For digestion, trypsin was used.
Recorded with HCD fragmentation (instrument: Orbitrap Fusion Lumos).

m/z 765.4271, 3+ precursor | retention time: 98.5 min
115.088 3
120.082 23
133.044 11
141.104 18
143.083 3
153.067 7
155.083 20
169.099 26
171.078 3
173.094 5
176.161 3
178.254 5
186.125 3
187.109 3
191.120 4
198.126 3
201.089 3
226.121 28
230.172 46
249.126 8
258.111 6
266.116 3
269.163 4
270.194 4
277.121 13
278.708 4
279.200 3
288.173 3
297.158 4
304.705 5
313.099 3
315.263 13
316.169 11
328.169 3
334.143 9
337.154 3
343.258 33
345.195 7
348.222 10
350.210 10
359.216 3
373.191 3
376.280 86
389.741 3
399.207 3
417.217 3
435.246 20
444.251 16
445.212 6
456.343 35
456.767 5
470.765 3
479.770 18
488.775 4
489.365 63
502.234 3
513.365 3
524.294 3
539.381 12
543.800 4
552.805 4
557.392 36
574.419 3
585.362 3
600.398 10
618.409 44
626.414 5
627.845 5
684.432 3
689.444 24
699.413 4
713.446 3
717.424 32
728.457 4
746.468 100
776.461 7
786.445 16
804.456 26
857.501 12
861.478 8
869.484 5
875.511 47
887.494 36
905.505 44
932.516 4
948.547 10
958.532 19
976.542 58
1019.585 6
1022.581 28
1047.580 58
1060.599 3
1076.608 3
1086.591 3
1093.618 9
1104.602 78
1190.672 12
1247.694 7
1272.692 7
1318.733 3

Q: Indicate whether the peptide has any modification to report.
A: Yes. To be listed: a TMT 6/10/11-plex tag on the N-terminus, carbamidomethylation on C4 and a TMT 6/10/11-plex tag on K18.

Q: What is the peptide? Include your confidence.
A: (+229.16)-ILTC(+57.02)STAAGPAFEGAEIK(+229.16) 99%

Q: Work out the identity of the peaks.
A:
115.088,int AA-CO
120.082,immonium F
133.044,immonium C(cam)
141.104,int PA-CO
143.083,int AA
155.083,int GP
169.099,int PA
173.094,int TA
201.089,int AE
226.121,int AGP
230.172,whole tag
249.126,int FE-CO
258.111,int EGA
277.121,int FE
297.158,int AAGP
315.263,a1
316.169,int PAF
334.143,int FEG
343.258,b1
373.191,int GPAF
376.280,y1
445.212,int PAFE
456.343,b2
489.365,y2
502.234,int PAFEG
539.381,b3-H2O
557.392,b3
600.398,y3-H2O
618.409,y3
689.444,y4
699.413,b4-H2O
717.424,b4
728.457,y5-H2O
746.468,y5
776.461,a5
786.445,b5-H2O
804.456,b5
857.501,y6-H2O
875.511,y6
887.494,b6-H2O
905.505,b6
948.547,a7
958.532,b7-H2O
976.542,b7
1019.585,a8
1022.581,y7
1047.580,b8
1076.608,a9
1086.591,b9-H2O
1093.618,y8
1104.602,b9
1190.672,y9
1247.694,y10
1272.692,b11
1318.733,y11

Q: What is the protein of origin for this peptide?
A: Ferredoxin (Dhaf_3310, B8G2H8), residues 373 to 390.

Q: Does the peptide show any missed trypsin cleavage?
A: None were missed.

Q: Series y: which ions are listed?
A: y1, y2, y3, y4, y5, y6, y7, y8, y9, y10 and y11.